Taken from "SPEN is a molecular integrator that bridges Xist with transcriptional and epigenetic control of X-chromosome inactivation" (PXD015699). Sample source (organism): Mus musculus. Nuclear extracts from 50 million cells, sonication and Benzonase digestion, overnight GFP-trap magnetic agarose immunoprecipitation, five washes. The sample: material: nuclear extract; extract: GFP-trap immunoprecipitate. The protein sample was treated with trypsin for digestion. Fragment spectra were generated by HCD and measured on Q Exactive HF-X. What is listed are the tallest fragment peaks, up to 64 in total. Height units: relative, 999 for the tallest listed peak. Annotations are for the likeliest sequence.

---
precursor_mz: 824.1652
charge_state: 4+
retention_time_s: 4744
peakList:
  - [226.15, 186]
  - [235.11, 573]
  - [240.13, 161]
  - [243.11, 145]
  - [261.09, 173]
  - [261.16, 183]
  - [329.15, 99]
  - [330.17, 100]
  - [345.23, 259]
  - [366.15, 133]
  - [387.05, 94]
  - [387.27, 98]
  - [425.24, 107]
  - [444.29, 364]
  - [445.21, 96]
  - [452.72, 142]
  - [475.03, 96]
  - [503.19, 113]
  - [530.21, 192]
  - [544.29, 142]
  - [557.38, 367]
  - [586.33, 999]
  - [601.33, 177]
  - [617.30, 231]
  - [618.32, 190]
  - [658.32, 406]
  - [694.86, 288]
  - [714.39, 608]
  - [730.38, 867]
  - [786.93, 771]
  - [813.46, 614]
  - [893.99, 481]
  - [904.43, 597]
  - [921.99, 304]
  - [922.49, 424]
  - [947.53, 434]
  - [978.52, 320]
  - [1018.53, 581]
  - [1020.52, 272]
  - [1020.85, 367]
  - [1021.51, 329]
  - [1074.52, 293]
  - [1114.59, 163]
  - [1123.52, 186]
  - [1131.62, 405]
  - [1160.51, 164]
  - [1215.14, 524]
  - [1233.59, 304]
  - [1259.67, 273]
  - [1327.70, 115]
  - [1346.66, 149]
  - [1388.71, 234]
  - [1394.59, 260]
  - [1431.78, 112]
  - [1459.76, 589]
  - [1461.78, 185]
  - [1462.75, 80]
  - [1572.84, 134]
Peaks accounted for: 387.27 (y3); 1018.53 (y8); 1131.62 (y9); 1259.67 (y10); 1388.71 (y11); 694.86 (y11++); 1459.76 (y12); 730.38 (y12++); 1572.84 (y13); 786.93 (y13++); 893.99 (y15++); 1215.14 (y21++); 1020.52 (y26+++); 235.11 (b2); 366.15 (b3); 1394.59 (b12); 1114.59 (y9-NH3); 329.15 (int AEQ); 330.17 (int DIT); 503.19 (int MENQ); 530.21 (int PTSED)
Peptide matches:
1. SFMENQKPTSEDITLIAEQLNMEKEVIR (fairly high, 90%)
Modified residues: none
Formula: C141H233N37O49S2
Calculated mass: 3292.6319 Da
Intensity explained: 41%
Bond coverage: 12 of 27
Organism: Mus musculus
Observed mass: 3292.632 Da